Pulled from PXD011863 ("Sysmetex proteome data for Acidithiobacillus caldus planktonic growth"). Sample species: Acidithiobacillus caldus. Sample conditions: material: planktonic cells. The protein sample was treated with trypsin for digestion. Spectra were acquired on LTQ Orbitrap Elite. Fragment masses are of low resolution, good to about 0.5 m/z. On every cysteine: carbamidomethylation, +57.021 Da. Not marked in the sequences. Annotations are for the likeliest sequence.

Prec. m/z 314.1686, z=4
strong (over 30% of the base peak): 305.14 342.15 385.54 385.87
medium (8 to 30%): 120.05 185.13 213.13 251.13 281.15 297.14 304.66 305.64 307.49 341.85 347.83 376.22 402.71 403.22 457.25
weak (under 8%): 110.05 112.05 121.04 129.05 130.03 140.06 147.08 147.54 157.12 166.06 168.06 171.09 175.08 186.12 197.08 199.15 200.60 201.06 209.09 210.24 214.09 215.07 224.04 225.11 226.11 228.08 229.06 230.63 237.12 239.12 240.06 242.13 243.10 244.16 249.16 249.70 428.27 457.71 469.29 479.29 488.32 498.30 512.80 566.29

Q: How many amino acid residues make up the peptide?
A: Its length is 10 residues.

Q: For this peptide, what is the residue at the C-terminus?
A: Arginine, symbol R.

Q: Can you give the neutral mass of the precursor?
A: Taking the proton mass 1.00728 off the m/z and then multiplying by 4 gives 1252.645 Da.

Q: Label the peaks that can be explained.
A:
110.05,H immonium
175.08,y1
185.13,a2
213.13,b2
305.14,b5(2+)
385.54,y9(3+)
457.25,y7(2+)

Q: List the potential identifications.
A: VLQMHANERR
ID confidence: 98%

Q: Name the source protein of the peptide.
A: Elongation factor G (fusA, A0A1E7YXP9), residues 362 to 371.

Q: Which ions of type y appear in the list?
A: y1, y7 and y9.

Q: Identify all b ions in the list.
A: b2 and b5.